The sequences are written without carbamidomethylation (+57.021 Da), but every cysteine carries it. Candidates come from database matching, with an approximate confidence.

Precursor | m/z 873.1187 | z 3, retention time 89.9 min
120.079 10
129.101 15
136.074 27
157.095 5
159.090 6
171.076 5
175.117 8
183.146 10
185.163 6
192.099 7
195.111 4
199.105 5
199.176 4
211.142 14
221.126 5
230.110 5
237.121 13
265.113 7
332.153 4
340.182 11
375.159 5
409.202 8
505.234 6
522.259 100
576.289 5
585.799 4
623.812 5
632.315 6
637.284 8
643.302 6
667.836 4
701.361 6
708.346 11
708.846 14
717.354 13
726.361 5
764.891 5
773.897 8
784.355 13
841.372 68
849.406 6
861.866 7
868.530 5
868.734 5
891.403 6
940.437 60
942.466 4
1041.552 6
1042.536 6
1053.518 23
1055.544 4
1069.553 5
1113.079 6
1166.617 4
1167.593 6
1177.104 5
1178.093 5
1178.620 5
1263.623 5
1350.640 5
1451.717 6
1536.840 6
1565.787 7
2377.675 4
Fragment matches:
  175.117 y1 +R
  522.259 y4 +PYS
  637.284 y5 +D
  784.355 y6 +F
  841.372 y7 +G
  940.437 y8 +V
  1053.518 y9 +I
  1166.617 y10 +L
  1069.553 y20^2
  1113.079 y21^2 +S
  1177.104 y22^2 +Q
  265.113 b2 +YT
  849.406 b8
  1263.623 b12
  632.315 b12^2
  1350.640 b13 +S
  1451.717 b14 +T
  726.361 b14^2
  505.234 y4-NH3
  375.159 b3-H2O
  623.812 b12-NH3^2
  717.354 b14-H2O^2
  773.897 b15-H2O^2
  237.121 a2
  129.101 int GV-CO
  157.095 int GV
  230.110 int TQ
  120.079 F immonium
  136.074 Y immonium
Peptide candidates: {"YTQSGGVRPFGLSTLIVGFDPYSR": "99%"}
Mods: none; Mass error: +0.2 ppm; Bond coverage: 14 of 23; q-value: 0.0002; Order not fixed by the main ion series: Y1-T2, G5-R8, P9-L12, P21-S23

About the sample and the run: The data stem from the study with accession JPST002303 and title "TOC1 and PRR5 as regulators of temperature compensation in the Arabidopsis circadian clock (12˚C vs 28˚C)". The sample originates from Arabidopsis thaliana. Enzymatic digestion was performed using trypsin. Tandem mass spectra were obtained on Orbitrap Exploris 480 by means of HCD fragmentation.